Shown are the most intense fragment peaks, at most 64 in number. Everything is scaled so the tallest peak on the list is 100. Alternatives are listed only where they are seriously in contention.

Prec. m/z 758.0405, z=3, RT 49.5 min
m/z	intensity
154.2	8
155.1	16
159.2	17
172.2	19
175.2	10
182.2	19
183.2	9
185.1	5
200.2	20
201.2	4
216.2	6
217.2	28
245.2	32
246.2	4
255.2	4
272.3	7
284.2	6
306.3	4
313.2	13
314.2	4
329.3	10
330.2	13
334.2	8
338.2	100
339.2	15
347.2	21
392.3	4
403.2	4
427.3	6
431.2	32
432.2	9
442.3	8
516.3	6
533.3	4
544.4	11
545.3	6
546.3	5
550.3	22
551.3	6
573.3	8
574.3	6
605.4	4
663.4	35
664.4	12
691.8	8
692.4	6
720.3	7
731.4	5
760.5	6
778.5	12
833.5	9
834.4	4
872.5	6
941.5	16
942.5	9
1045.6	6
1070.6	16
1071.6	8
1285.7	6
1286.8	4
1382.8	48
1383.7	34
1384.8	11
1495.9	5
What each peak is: y1 at 175.2; y2 at 338.2; y4 at 550.3; y5 at 663.4; y6 at 778.5; y7 at 941.5; y8 at 1070.6; y10 at 1285.7; y11 at 1382.8; y12 at 1495.9; b2 at 200.2; b3 at 347.2; y4-NH3 at 533.3; b2-H2O at 182.2; b3-H2O at 329.3; b3-NH3 at 330.2; b4-NH3 at 427.3; b5-H2O at 573.3; b7-H2O at 872.5; a2 at 172.2; immonium W at 159.2; y4 isotope at 551.3; y5 isotope at 664.4; y7 isotope at 942.5; y8 isotope at 1071.6; y10 isotope at 1286.8; y11 isotope at 1383.7
Likeliest peptide: QAFPFWLPSKEYDLPDYR
Estimated probability: 0.99
Chemical formula: C110H150N24O29
Theoretical neutral mass: 2271.1001 Da
Intensity explained: 59%
Protein: Hexamerin 70a (Hex70a, A0A8U0WQF3)
Position in protein: 238-255
Organism: Apis mellifera

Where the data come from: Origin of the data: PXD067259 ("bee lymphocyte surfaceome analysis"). Origin (species): Apis mellifera. Experimental condition: material: hemocytes; extract: cell-surface tryptic shaving peptides. Proteins were proteolysed with trypsin. Note that the data were acquired on Orbitrap Exploris 240 with HCD fragmentation. Fragment m/z values are accurate only to about 0.5.